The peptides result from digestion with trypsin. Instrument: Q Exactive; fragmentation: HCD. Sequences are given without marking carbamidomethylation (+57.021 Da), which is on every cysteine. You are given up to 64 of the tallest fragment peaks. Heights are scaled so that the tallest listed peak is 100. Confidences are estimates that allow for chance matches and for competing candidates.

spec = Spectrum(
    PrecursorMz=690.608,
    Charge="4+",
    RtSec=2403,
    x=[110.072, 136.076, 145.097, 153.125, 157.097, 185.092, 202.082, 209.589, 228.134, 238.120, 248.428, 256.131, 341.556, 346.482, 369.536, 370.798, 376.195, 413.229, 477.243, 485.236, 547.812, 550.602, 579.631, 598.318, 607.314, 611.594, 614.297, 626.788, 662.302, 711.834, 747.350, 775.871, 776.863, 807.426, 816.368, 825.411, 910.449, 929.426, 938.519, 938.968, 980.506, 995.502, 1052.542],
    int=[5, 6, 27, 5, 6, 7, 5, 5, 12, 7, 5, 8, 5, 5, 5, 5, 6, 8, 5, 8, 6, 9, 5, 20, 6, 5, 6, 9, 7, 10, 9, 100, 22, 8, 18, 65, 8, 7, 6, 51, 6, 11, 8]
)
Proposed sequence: TAPSATGAILGGIVGAVAGHEISDHTGGSR
Conf.: 0.90
Calculated mass: 2758.3998 Da
Neutral mass: 2758.403 Da
Fragment matches:
ion	m/z
immonium H	110.07
a2	145.10
internal-VG	157.10
internal-PS	185.09
internal-GGS	202.08
internal-LGG	228.13
internal-APS-H2O	238.12
internal-APS	256.13
y4	376.20
y5	477.24
internal-PSATGA	485.24
y17³⁺	550.60
y19³⁺	607.31
y6	614.30
y12²⁺	626.79
y13²⁺	662.30
y14²⁺	711.83
y15²⁺	747.35
y16²⁺	775.87
y8	816.37
y17²⁺	825.41
y19²⁺	910.45
y9	929.43
y20²⁺	938.97
y21²⁺	995.50